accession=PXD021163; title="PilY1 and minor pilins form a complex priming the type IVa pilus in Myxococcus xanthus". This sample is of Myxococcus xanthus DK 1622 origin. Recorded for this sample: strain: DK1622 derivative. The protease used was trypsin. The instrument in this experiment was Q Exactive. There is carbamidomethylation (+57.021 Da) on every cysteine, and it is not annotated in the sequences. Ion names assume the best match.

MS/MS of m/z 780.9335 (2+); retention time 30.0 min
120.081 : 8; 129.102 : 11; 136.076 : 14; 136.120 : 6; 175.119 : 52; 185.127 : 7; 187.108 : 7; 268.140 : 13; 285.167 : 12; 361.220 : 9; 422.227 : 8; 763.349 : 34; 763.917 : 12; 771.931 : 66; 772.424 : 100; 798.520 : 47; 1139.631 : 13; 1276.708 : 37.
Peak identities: 772.424 (precursor-17^2), 771.931 (precursor-18^2), 175.119 (y1), 798.520 (y7), 1276.708 (y11), 763.349 (b6), 1139.631 (y10), 268.140 (b2-17), 285.167 (b2), 422.227 (b3)
Best candidate: QRHPEDIIINAVR, probability 90%
Modified residues: none
Chemical formula: C67H113N23O20
Share of listed intensity explained: 84%
Cleavages seen: 4 of 12
Protein match: Large ribosomal subunit protein uL13 (rplM, Q1DAU5)
Position in protein: 101-113
Protein's organism: Myxococcus xanthus
Measured neutral mass: 1559.852 Da
Order not shown by the fragments: Q1-R2, P4-D6, I7-V12